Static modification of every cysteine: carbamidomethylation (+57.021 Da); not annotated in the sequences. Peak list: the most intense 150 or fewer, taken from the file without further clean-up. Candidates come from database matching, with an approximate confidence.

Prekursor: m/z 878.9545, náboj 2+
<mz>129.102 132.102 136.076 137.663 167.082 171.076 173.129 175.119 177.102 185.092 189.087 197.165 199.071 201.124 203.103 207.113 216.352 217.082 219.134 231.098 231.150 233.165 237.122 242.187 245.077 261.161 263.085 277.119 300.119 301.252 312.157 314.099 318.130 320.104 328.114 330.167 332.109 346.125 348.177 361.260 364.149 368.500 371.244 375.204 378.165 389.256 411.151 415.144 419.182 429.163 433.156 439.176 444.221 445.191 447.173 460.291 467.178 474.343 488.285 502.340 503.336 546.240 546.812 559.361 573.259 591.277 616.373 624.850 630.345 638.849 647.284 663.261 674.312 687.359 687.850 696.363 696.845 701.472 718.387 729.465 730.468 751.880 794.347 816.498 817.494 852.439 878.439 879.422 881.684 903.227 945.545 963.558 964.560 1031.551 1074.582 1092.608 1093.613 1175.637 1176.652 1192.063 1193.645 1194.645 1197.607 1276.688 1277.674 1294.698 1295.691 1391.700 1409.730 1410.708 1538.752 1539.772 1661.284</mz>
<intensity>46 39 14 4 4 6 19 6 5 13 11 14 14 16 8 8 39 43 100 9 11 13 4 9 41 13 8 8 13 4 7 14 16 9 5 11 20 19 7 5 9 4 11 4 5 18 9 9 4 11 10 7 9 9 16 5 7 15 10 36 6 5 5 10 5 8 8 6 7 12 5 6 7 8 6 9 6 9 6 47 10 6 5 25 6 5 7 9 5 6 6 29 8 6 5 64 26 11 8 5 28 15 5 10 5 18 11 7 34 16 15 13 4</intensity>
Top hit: KLFIGGLSFETTDESL, 99%
Formula: C80H125N17O27; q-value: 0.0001; Termini: one end was not made by the enzyme; Order not fixed by the main ion series: K1-L2
Explained peaks: y(1)+ at 132.10; internal TT-H2O at 185.09; internal TD-CO at 189.09; internal TD-H2O at 199.07; y(2)-H2O+ at 201.12; internal TT at 203.10; internal TD at 217.08; y(2)+ at 219.13; internal ET at 231.10; internal LF-CO at 233.17; b(2)+ at 242.19; internal DE at 245.08; internal LF at 261.16; internal FE at 277.12; internal TTD-H2O at 300.12; internal DES-H2O at 314.10; internal TTD at 318.13; internal TDE-H2O at 328.11; y(3)-H2O+ at 330.17; internal DES at 332.11; internal TDE at 346.13; y(3)+ at 348.18; a(3)+ at 361.26; internal SFE at 364.15; b(3)-H2O+ at 371.24; internal FIGG at 375.20; internal FET at 378.17; b(3)+ at 389.26; internal TDES at 433.16; y(4)-H2O+ at 445.19; internal ETTD at 447.17; a(4)+ at 474.34; b(4)+ at 502.34; y(5)-H2O+ at 546.24; b(10)++ at 546.81; b(5)+ at 559.36; b(6)+ at 616.37; b(12)-H2O++ at 638.85; y(6)-H2O+ at 647.28; b(13)-H2O++ at 696.36; b(13)-NH3++ at 696.85; a(7)+ at 701.47; b(7)+ at 729.47; b(7)+ iso1 at 730.47; y(7)+ at 794.35; b(8)+ at 816.50; b(8)+ iso1 at 817.49; b(9)-H2O+ at 945.55; b(9)+ at 963.56; b(9)+ iso1 at 964.56; b(10)+ at 1092.61; b(10)+ iso1 at 1093.61; b(11)-H2O+ at 1175.64; b(11)+ at 1193.65; b(11)+ iso1 at 1194.65; b(12)-H2O+ at 1276.69; b(12)-NH3+ at 1277.67; b(12)+ at 1294.70; b(12)+ iso1 at 1295.69; b(13)-H2O+ at 1391.70; b(13)+ at 1409.73; b(14)+ at 1538.75

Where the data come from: The biological source of the sample is Homo sapiens. Cleavage enzyme: trypsin.